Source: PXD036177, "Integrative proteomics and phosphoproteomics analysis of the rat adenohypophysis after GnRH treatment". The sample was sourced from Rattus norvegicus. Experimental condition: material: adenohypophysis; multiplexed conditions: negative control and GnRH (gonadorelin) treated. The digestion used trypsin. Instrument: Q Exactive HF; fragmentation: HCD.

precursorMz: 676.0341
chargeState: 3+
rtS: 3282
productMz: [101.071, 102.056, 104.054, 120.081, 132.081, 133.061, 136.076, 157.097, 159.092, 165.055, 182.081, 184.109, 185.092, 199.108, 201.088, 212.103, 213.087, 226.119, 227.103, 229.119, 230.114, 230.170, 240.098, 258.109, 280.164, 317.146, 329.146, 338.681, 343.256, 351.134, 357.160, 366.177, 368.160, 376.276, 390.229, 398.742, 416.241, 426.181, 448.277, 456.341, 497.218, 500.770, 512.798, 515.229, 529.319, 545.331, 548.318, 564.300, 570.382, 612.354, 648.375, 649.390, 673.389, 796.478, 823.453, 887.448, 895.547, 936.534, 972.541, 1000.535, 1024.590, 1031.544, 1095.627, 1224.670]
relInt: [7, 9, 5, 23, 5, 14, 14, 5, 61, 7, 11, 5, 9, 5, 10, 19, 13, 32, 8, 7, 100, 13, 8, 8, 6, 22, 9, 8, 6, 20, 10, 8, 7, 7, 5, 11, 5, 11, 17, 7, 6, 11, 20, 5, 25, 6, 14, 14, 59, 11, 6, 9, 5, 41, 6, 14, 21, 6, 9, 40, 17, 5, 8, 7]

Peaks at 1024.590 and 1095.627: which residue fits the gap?
The peaks are 71.037 apart, matching alanine (A) with residue mass 71.037.

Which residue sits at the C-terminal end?
N (asparagine).

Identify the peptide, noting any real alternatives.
{"(+229.16)-LLNPEVEAEQILMSPN": "99%"}

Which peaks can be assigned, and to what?
101.071 immonium Q | 102.056 immonium E | 104.054 immonium M | 133.061 y1 | 212.103 y2-H2O | 213.087 y2-NH3 | 230.114 y2 | 230.170 cleaved tag | 317.146 y3 | 329.146 int(AEQ) | 343.256 b1 | 456.341 b2 | 570.382 b3 | 796.478 b5 | 895.547 b6 | 1024.590 b7 | 1095.627 b8 | 1224.670 b9

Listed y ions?
y1, y2 and y3.